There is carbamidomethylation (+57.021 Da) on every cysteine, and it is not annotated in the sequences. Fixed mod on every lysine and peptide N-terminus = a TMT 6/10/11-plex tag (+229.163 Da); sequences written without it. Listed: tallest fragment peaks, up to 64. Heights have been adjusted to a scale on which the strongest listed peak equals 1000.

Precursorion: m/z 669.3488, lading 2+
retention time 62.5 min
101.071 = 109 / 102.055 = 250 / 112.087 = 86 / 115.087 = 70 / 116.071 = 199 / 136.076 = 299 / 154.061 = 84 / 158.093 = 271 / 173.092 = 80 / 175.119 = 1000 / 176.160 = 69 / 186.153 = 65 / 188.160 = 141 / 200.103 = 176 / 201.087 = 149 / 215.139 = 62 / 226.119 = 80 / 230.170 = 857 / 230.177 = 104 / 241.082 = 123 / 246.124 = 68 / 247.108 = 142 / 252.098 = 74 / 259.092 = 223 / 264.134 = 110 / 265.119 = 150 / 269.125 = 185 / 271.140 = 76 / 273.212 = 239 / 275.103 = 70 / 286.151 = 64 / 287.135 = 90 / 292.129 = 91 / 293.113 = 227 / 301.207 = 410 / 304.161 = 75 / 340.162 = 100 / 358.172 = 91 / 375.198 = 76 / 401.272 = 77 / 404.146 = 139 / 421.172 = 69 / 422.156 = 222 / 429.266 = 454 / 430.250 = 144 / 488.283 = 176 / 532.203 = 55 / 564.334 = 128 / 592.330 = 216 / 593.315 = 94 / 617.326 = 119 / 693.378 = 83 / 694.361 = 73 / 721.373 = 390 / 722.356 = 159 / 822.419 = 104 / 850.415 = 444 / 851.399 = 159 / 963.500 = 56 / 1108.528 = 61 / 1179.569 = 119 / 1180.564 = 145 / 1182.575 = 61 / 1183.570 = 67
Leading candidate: AEYEAELQR (prob. 0.95)
Modifications: only the fixed ones
Molecular formula: C55[13C]4H93N14[15N]O20
Precursor mass error: +0.3 ppm
Observed mass: 1336.683 Da
Residues the ladder does not order: A5-Q8
Peak identities:
m/z 101.07: imm Q
m/z 102.06: imm E
m/z 112.09: imm R-NH3
m/z 136.08: imm Y
m/z 158.09: y1-NH3
m/z 175.12: y1
m/z 230.17: intact tag
m/z 273.21: a1
m/z 286.15: y2-NH3
m/z 301.21: b1
m/z 404.15: internal EYE-H2O
m/z 422.16: internal EYE
m/z 430.25: b2
m/z 593.32: b3
m/z 694.36: a4
m/z 722.36: b4

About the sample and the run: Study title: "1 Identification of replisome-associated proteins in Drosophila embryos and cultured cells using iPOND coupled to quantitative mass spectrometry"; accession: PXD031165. Origin (species): Drosophila melanogaster. The sample: material: whole embryos; time: 3-5 h after egg laying (post-MZT); extract: iPOND streptavidin pull-down of EdU-labelled nascent chromatin; multiplexed conditions: EdU pulse and thymidine chase replicates. The digestion used trypsin. MS/MS fragmentation: HCD.